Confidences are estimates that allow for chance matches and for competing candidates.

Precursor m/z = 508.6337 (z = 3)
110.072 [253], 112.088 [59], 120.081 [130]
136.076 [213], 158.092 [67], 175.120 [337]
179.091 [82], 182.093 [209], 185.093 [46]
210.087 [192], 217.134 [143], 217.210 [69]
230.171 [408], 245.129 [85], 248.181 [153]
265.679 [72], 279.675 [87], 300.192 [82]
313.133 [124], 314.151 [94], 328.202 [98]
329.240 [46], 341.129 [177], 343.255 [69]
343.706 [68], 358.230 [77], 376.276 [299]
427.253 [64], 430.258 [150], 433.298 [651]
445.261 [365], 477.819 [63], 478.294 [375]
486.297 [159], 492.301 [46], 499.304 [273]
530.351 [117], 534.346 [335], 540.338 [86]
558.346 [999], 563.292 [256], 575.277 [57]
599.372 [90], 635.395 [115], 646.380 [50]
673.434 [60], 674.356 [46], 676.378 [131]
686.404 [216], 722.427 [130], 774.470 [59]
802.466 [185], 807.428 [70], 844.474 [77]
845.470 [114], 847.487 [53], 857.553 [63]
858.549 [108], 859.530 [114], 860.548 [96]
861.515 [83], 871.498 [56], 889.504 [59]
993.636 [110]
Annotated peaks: 120.081 imm F, 230.171 cleaved tag, 358.230 b1, 376.276 y1, 427.253 b2-H2O, 433.298 y2, 445.261 b2, 530.351 a3, 534.346 y3, 540.338 b3-H2O, 558.346 b3, 635.395 y4, 722.427 y5, 774.470 a5, 802.466 b5, 889.504 b6
Shortlist:
#1 [TMT6plex]-QSLPFSTTGK[TMT6plex] (confident, 99%)
PTMs: a TMT 6/10/11-plex tag on the N-terminus and a TMT 6/10/11-plex tag on K10
Bonds covered: 8 of 9
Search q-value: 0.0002
Stretches of unproven order: P4-F5

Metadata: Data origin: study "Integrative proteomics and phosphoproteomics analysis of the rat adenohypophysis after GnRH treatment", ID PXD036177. The sample under study is from Rattus norvegicus. Sample conditions: material: adenohypophysis; multiplexed conditions: negative control and GnRH (gonadorelin) treated. The enzyme used for digestion was trypsin. Setup: Q Exactive HF, HCD.